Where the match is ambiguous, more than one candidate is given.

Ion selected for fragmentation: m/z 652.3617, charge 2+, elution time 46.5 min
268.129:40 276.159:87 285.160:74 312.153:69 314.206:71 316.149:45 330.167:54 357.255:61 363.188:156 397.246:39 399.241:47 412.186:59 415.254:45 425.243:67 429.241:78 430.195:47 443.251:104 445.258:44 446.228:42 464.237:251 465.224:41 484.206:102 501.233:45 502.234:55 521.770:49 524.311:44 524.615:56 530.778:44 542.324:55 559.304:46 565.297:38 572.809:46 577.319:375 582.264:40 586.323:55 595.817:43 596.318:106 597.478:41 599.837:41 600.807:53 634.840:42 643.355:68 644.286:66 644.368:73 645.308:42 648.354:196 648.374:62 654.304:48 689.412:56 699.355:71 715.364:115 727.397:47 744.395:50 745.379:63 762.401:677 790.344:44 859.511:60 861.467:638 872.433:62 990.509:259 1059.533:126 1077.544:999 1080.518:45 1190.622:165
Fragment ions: 1077.544 y10, 762.401 y7, 861.467 y8, 577.319 y5, 990.509 y9, 464.237 y4, 648.354 y6, 1190.622 y11, 363.188 y3, 1059.533 y10-H2O, 443.251 b4, 276.159 y2, 314.206 b3, 312.153 internal LSE-H2O, 643.355 precursor-H2O²⁺, 425.243 b4-H2O, 745.379 y7-NH3, 542.324 b5, 330.167 internal LSE, 744.395 y7-H2O, 727.397 b7, 430.195 internal SEVN, 559.304 y5-H2O, 316.149 internal SEV, 415.254 a4, 524.311 b5-H2O, 595.817 y11²⁺, 446.228 y4-H2O
Potential peptides: {"LLSEVNALTSEK": "99%"}
Calculated monoisotopic mass: 1302.7031 Da | Bonds covered: 10 of 11 | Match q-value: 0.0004 | Order taken from the database: E11-K12

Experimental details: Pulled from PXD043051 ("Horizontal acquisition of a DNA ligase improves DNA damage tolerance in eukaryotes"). Sampled organism(s): Adineta vaga. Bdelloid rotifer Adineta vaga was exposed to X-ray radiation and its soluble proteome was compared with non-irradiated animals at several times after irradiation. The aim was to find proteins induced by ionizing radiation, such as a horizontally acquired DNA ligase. Sample conditions: material: whole animal soluble protein extract. Digestion: trypsin. Data acquired on timsTOF Pro.